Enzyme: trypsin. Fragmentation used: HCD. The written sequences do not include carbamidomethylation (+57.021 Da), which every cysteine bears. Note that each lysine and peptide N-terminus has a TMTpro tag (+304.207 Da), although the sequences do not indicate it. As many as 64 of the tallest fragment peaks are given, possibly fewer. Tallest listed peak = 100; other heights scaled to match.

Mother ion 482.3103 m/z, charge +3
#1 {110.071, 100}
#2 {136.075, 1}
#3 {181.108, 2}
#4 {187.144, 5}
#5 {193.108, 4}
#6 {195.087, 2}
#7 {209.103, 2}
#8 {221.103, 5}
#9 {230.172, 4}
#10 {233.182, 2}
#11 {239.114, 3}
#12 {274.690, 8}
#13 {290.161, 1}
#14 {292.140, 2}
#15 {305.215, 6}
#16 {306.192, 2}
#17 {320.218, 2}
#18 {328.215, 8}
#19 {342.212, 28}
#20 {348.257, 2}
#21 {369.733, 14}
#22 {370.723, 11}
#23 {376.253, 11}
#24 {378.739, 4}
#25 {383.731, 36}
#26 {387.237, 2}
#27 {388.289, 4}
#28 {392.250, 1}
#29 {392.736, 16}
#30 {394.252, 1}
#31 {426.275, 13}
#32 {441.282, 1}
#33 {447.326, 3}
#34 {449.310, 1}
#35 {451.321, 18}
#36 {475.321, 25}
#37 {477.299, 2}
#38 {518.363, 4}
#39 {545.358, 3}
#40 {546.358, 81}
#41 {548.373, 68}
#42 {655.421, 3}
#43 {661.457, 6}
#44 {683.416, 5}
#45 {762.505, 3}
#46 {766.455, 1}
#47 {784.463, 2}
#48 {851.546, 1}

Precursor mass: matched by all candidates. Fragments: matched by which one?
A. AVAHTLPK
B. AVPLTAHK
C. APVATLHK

A, sequence AVAHTLPK. Matched fragment ions of the b and y series: 12 for A, 3 for B and 2 for C.

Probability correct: 0.99
Annotated peaks:
110.071  imm H
181.108  int AH-28
209.103  int AH
221.103  int HT-18
239.114  int HT
274.690  y2^2+
305.215  tag ion
342.212  b4^2+
348.257  a1
376.253  b1
383.731  b5-18^2+
392.736  b5^2+
441.282  y5-18^2+
447.326  a2
451.321  y1
475.321  b2
518.363  a3
546.358  b3
548.373  y2
655.421  a4
661.457  y3
683.416  b4
762.505  y4
766.455  b5-18
784.463  b5